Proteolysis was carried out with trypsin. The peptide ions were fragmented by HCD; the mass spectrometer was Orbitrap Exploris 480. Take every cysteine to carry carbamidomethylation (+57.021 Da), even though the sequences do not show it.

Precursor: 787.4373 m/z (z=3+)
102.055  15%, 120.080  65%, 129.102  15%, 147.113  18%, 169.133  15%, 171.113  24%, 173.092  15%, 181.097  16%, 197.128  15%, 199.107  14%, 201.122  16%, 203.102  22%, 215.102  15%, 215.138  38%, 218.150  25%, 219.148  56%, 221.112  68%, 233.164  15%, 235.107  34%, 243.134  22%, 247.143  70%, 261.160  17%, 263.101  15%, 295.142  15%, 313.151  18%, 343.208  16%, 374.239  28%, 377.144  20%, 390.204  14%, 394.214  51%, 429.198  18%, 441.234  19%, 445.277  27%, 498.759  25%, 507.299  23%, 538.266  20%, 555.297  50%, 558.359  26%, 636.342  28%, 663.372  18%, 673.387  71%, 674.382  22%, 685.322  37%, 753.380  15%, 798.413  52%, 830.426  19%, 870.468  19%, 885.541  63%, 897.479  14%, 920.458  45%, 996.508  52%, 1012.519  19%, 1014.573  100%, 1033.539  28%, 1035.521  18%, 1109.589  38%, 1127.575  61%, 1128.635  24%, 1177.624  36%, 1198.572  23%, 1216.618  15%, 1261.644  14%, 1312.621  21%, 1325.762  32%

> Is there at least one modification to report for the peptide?
No reportable modification.

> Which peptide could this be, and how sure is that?
VFFLESPTNPTLEVIDIAGVAK
ID confidence: 0.90

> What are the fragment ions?
102.055 E immonium | 120.080 F immonium | 129.102 y1-18 | 147.113 y1 | 201.122 y2-17 | 218.150 y2 | 219.148 a2 | 247.143 b2 | 295.142 int(PTN-18) | 313.151 int(PTN) | 374.239 y4 | 390.204 int(FLE) | 394.214 b3 | 441.234 int(PTLE) | 445.277 y5 | 507.299 b4 | 558.359 y6 | 636.342 b5 | 673.387 y7 | 885.541 y9 | 1014.573 y10 | 1035.521 b9 | 1325.762 y13
Another precursor seems to contribute: DFNADDVIFSFER, charge 2, m/z 787.86; its peaks: 263.101 b2 | 377.144 b3 | 798.413 y6 | 897.479 y7 | 1198.572 y10 | 1312.621 y11